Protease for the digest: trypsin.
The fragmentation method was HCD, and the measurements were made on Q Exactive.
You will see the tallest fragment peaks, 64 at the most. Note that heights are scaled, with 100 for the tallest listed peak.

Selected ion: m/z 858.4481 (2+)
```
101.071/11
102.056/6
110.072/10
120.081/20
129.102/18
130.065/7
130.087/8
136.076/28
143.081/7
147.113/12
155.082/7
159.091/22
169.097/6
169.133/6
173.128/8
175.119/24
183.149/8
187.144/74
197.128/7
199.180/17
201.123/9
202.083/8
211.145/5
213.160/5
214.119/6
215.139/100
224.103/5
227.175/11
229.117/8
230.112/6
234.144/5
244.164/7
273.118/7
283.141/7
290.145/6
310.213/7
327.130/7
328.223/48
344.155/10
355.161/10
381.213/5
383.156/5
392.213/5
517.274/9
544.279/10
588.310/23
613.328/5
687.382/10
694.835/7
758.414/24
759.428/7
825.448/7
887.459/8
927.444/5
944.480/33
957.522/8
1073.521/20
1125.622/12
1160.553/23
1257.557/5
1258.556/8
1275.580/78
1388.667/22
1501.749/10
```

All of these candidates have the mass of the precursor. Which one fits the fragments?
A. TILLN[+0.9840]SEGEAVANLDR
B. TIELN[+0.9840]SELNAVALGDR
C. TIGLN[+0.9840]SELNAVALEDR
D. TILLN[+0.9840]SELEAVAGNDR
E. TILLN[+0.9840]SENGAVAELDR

A, TILLN[+0.9840]SEGEAVANLDR. The matched b and y ions number 16 for A, 4 for B, 5 for C, 11 for D and 11 for E.

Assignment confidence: almost certain, 99%
Annotated peaks:
mz,ion
102.06,imm E
175.12,y1
187.14,a2
197.13,b2-H2O
199.18,int IL-CO
201.12,int LN[+0.9840]-CO
215.14,b2
227.18,int IL
229.12,int LN[+0.9840]
273.12,y2-NH3
290.15,y2
310.21,b3-H2O
328.22,b3
517.27,y4
588.31,y5
687.38,y6
694.84,y13²⁺
758.41,y7
887.46,y8
927.44,y9-NH3
944.48,y9
1073.52,y10
1160.55,y11
1258.56,y12-NH3
1275.58,y12
1388.67,y13
1501.75,y14